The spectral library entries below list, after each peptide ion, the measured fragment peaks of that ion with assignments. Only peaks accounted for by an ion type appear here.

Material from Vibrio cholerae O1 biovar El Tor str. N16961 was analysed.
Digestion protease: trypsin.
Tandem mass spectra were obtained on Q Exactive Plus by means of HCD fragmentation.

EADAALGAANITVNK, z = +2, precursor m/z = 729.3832
129.102 10 y1-H2O+
147.112 6 y1+
173.091 7 a2+
183.076 10 b2-H2O+
187.071 10 AD internal
201.086 8 b2+
258.107 21 ADA internal
261.155 20 y2+
298.102 28 b3-H2O+
316.113 18 b3+
329.145 10 ADAA internal
360.222 12 y3+
369.139 34 b4-H2O+
387.149 16 b4+
430.191 5 a5+
440.175 20 b5-H2O+
458.186 21 b5+
461.270 29 y4+
574.356 7 y5+
688.395 12 y6+
759.433 21 y7+
830.470 15 y8+
887.491 100 y9+
1000.576 48 y10+
1071.614 22 y11+
1142.657 5 y12+
Confidence: 99%

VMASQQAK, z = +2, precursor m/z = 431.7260
101.071 8 Imm-Q
104.052 10 Imm-M
129.102 26 y1-H2O+
147.112 25 y1+
201.123 11 y2-NH3+
203.120 69 a2+
218.149 8 y2+
231.115 17 b2+
328.199 11 y3-H2O+
346.207 8 y3+
561.299 26 y5+
614.320 9 y6-H2O+
632.333 100 y6+
763.370 39 y7+
Confidence: 99%

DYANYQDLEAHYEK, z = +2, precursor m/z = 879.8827
110.071 19 Imm-H
129.102 41 y1-H2O+
130.086 7 y1-NH3+
136.075 49 Imm-Y
147.112 37 y1+
186.086 10 AN internal
235.107 7 YA internal
251.101 100 a2+
258.144 7 y2-H2O+
279.095 61 b2+
292.128 7 YQ internal
350.133 27 b3+
439.217 24 y3+
576.275 26 y4+
627.239 10 b5+
647.311 26 y5+
776.351 20 y6+
889.431 19 y7+
1004.463 36 y8+
1114.516 7 y9-H2O+
1115.498 28 y9-NH3+
1132.523 42 y9+
1295.572 29 y10+
Confidence: 99%